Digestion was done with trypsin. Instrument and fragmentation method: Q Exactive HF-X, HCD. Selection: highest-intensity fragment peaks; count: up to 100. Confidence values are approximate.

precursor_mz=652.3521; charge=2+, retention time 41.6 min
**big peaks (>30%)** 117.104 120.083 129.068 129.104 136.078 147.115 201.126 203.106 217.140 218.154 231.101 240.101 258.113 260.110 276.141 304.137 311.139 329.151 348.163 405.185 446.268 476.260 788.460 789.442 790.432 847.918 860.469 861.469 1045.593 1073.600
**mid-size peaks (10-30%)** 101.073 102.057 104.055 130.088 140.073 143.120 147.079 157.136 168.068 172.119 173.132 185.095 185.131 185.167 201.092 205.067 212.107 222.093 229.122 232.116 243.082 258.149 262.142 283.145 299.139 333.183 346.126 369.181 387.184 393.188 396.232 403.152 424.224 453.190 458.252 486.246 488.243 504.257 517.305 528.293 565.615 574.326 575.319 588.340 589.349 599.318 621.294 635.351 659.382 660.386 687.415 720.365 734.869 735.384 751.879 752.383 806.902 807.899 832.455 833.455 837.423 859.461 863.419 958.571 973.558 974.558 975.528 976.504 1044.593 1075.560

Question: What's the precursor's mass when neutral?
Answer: 1302.690 Da, from (m/z − 1.00728) × 2.

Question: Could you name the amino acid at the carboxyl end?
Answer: Lysine (K).

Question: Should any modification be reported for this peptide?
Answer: No, none.

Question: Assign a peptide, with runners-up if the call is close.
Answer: TEDGITIQAEVK (prob. 99%)

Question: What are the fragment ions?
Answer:
101.073 imm Q
102.057 imm E
129.104 y1-H2O
130.088 y1-NH3
147.115 y1
203.106 a2
231.101 b2
346.126 b3
403.152 b4
446.268 y4
528.293 y10-H2O 2+
574.326 y5
687.415 y6
788.460 y7
958.571 y9
1073.600 y10
Probably co-isolated: EQALAEAAAIDAK, 2+, precursor 650.85. Ions: y2 218.154, b2 258.113, b3 329.151, y3 333.183, y5 517.305, y6 588.340, y7 659.382, y9 859.461